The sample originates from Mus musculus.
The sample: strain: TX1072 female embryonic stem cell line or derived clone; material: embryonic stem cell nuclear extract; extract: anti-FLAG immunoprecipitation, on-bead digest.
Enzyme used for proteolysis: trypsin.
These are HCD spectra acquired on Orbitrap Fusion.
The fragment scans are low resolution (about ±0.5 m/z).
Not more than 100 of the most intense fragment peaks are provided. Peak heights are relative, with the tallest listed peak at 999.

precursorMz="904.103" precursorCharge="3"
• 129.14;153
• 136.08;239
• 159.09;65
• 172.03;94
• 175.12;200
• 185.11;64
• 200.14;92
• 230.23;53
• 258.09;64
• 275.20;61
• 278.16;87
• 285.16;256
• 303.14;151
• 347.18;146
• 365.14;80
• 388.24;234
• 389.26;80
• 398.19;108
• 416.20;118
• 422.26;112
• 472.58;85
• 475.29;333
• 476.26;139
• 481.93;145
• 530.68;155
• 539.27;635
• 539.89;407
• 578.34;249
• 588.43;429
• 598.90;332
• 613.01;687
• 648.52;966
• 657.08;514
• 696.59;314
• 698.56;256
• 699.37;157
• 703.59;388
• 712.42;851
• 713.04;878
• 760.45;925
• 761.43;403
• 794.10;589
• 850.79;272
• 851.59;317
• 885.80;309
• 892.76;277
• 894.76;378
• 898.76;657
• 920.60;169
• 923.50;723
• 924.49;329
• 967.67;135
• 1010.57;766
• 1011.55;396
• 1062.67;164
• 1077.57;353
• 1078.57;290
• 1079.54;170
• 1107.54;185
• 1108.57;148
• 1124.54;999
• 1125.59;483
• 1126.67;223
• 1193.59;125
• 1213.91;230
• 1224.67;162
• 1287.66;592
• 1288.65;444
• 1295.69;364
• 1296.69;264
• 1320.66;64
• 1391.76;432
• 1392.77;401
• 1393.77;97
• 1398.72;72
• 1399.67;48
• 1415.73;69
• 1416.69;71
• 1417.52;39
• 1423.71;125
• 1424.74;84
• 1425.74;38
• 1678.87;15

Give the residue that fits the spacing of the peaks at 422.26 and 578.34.
The gap amounts to 156.08; the matching residue is arginine (R) at residue mass 156.10.

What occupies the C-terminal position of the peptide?
Arginine (R).

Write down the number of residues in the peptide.
Length: 25 residues.

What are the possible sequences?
{"NGLHRPVSTDFAQYNSYGDISGGVR": "confident"}

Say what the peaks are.
175.12 y1 +R
388.24 y4 +GGV
475.29 y5 +S
588.43 y6 +I
760.45 y8 +GD
923.50 y9 +Y
1010.57 y10 +S
1124.54 y11 +N
1287.66 y12 +Y
1415.73 y13 +Q
1213.91 y22^2+
172.03 b2 +NG
285.16 b3 +L
422.26 b4 +H
578.34 b5 +R
481.93 b9^2+
1077.57 b10 +D
539.27 b10^2+
1224.67 b11 +F
613.01 b11^2+
1295.69 b12 +A
648.52 b12^2+
1423.71 b13 +Q
712.42 b13^2+
794.10 b14^2+ +Y
850.79 b15^2+ +N
894.76 b16^2+ +S
1107.54 y11-17
1398.72 y13-17
703.59 y7 or b13-18^2+
136.08 Y immonium
389.26 y4 13C
476.26 y5 13C
761.43 y8 13C
924.49 y9 13C
1011.55 y10 13C
1078.57 b10 13C
1108.57 y11-17 13C
1125.59 y11 13C
1288.65 y12 13C
1296.69 b12 13C
1399.67 y13-17 13C
1416.69 y13 13C
1424.74 b13 13C

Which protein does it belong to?
Actin-binding LIM protein 1 (Ablim1, Q8K4G5), residues 745 to 769.